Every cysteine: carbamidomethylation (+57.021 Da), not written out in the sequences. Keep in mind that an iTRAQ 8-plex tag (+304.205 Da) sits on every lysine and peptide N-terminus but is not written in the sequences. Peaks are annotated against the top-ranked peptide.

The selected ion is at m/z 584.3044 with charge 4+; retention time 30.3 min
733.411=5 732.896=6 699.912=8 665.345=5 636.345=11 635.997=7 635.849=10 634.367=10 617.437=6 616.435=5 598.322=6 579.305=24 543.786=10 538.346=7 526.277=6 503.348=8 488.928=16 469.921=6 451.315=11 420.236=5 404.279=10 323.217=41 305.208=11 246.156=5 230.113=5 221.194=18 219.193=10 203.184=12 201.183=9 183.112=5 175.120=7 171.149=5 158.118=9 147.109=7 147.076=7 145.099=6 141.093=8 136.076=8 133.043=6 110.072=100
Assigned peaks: -
Proposed peptides: none found
Precursor neutral mass: 2333.188 Da

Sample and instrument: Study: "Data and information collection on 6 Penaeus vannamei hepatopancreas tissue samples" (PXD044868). This one is from Penaeus vannamei. Recorded for this sample: material: hepatopancreas; treatment: white spot syndrome virus infection; time: 12 h post infection. Digestion protease: trypsin. Spectra from Q Exactive HF.